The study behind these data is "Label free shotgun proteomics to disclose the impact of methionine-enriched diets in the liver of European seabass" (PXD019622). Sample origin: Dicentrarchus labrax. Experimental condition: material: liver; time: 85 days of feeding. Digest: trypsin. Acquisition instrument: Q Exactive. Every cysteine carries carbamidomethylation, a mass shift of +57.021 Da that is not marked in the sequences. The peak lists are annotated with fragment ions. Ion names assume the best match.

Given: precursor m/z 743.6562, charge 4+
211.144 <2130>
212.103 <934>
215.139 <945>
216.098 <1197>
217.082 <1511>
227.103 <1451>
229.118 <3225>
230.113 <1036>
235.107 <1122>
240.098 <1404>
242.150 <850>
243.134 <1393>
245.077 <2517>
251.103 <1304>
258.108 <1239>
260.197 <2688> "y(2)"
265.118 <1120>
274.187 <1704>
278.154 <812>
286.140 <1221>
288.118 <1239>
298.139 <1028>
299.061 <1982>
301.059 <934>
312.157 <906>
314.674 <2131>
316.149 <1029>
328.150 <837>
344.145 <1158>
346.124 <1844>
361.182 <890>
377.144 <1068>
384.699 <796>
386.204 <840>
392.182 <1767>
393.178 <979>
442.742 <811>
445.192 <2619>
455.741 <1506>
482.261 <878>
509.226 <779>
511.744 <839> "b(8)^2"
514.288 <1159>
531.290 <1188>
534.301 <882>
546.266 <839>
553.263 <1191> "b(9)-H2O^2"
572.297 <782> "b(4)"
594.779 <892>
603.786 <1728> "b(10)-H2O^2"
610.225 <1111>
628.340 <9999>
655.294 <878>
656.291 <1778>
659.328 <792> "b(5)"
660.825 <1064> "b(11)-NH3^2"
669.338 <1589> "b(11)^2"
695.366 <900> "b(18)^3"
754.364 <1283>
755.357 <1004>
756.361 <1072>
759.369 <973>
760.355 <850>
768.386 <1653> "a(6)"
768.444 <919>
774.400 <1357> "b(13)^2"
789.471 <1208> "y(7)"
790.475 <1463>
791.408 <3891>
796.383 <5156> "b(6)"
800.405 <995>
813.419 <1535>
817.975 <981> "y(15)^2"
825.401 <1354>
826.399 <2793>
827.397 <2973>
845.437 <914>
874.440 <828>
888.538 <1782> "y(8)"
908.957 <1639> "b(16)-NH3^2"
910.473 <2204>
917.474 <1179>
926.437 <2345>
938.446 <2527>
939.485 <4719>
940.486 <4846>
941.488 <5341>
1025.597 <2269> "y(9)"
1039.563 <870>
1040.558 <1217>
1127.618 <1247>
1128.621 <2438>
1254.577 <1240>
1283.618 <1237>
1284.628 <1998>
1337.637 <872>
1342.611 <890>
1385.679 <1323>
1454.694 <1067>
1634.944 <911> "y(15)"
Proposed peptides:
- RTWQSHPETTLPLANTLHVVLSTELK 90%
Modified residues: none
Formula: C133H215N37O40
Calculated mass: 2970.5927 Da
Mass error: +1.0 ppm
Matched intensity: 18%
Neutral mass: 2970.596 Da
Order not fixed by the main ion series: R1-Q4, P7-E8, T9-L11, P12-L13, A14-L17, V20-E24, L25-K26